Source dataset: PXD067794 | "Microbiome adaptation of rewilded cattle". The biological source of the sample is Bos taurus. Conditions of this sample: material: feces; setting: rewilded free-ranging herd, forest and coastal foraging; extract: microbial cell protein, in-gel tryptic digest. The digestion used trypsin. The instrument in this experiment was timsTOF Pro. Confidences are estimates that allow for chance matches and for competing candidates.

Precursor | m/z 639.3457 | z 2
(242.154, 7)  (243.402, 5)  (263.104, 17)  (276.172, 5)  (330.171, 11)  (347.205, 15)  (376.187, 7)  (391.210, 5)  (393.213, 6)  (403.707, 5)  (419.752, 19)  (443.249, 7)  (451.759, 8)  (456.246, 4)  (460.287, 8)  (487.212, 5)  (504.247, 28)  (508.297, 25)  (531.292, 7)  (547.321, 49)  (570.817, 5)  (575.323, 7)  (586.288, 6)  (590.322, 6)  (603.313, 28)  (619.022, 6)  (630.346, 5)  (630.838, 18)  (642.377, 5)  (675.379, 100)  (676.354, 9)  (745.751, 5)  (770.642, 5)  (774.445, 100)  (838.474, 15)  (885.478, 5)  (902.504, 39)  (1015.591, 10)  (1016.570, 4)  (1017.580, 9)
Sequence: FN(deam)LQVQSLATR
Reliability: highly likely
Error: -0.6 ppm
Matched intensity: 80%
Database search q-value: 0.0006
Source protein: PRG3 protein (PRG3, A4IFV9)
Protein positions: 137-147
Organism: Bos taurus
Residues whose order the peaks leave open: F1-N2, A9-R11
Annotation:
  675.38 y6
  774.45 y7
  547.32 y5
  902.50 y8
  603.31 b5
  504.25 b4
  508.30 y9++
  630.84 prec-NH3++
  263.10 b2
  347.21 y3
  330.17 y3-NH3
  1015.59 y9
  451.76 y8++
  460.29 y4
  575.32 a5
  376.19 b3
  443.25 y8-NH3++
  586.29 b5-NH3
  487.21 b4-NH3
  630.35 prec-H2O++
  885.48 y8-NH3
  456.25 internal N(deam)LQV